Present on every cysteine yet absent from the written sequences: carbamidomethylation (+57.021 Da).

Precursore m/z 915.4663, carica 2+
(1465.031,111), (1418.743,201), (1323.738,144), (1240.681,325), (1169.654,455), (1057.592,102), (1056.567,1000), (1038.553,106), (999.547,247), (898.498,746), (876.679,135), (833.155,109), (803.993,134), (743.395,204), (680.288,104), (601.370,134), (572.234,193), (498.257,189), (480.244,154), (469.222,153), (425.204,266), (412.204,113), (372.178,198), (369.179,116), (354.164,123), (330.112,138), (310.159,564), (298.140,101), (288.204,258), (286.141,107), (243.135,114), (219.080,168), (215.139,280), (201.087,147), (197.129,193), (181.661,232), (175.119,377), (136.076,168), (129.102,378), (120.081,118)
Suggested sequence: ELEAM(ox)ALGTPAEAIEIR (99%)
PTMs: oxidation on M5
Molecular formula: C78H132N20O28S
Precursor error: -3.3 ppm
Matched intensity: 59%
Bond coverage: 10 of 16
Explained peaks: y1 175.119, y2 288.204, y5 601.370, y8 898.498, y9 999.547, y10 1056.567, y11 1169.654, y12 1240.681, b2 243.135, b3 372.178, y10-H2O 1038.553, b3-H2O 354.164, b4-H2O 425.204, b5-H2O 572.234, a2 215.139, int. EA 201.087, int. AM(ox) 219.080, int. PAE 298.140, int. PAEA 369.179

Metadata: The analysed material came from Mus musculus. Conditions of this sample: material: keratinocytes; genotype: Cre-inducible TurboID-MAP3K1 transgenic. Proteolytic enzyme: trypsin. Acquisition details: instrument Orbitrap Eclipse, fragmentation HCD.